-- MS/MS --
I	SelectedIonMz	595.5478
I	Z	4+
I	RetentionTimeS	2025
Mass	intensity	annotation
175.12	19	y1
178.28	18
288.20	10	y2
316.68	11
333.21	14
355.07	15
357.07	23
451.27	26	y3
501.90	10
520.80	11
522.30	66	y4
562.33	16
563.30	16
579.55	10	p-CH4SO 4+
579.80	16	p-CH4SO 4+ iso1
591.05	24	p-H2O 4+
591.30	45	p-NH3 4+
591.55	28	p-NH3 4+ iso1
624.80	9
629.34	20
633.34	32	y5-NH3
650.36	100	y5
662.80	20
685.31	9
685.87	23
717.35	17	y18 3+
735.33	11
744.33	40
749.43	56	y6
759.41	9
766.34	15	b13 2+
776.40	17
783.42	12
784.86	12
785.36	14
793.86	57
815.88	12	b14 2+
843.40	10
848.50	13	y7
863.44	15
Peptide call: TKRPVM[Oxidation]SEAVNDYVVQAYIR + an aluminium ion in place of three protons (+23.958 Da) (site open)
Posterior probability: 40%
Precursor neutral mass: 2378.162 Da

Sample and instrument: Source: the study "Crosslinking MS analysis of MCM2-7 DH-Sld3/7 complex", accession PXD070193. Sample source (organism): Saccharomyces cerevisiae. Experimental condition: run type: fraction series; material: purified MCM2-7 double hexamer-Sld3/Sld7 protein complex; treatment: BS3 crosslinking; dose: 5 mM BS3; extract: tryptic peptides, size exclusion enriched crosslinked peptides; fraction: SEC fraction 8. Proteolysis was carried out with trypsin. Instrument used: Orbitrap Fusion Lumos.